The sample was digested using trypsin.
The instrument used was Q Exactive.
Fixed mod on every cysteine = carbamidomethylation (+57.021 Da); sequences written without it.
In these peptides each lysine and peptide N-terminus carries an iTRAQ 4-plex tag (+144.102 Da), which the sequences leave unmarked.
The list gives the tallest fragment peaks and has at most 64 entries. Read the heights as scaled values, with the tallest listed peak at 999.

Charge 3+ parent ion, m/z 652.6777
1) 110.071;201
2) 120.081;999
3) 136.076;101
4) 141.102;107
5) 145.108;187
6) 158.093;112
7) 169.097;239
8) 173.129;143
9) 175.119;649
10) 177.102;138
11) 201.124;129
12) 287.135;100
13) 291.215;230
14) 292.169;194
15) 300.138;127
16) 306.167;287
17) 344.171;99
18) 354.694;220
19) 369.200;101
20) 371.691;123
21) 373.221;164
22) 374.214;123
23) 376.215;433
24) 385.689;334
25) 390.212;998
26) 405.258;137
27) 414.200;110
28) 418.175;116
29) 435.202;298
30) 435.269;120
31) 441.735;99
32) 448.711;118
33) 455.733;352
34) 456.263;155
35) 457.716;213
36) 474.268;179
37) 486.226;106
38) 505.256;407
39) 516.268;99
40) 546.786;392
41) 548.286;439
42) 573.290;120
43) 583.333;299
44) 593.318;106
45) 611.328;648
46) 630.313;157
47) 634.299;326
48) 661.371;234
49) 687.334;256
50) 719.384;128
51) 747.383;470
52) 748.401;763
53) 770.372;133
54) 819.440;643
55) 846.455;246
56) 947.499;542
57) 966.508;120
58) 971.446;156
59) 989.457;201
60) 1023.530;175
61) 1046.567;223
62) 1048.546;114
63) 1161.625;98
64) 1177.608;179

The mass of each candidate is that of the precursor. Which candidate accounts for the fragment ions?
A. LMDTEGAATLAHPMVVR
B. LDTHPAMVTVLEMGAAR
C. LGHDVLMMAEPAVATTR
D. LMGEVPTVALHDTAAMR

Best fit: B

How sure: confident
Identified fragments:
y1: 175.119
y4: 374.214
y5: 505.256
y6: 634.299
y7: 747.383
y8: 846.455
y9: 947.499
y10: 1046.567
y11: 1177.608
b2: 373.221
b3: 474.268
b4: 611.328
b4²⁺: 306.167
b5²⁺: 354.694
b6²⁺: 390.212
b7²⁺: 455.733
y1-NH3: 158.093
b3-H2O: 456.263
b4-H2O: 593.318
b9-H2O²⁺: 546.786
a4: 583.333
int PA-CO: 141.102
int PA: 169.097
int VT-CO: 173.129
int VT: 201.124
int PAM: 300.138
immonium H: 110.071
intact tag: 145.108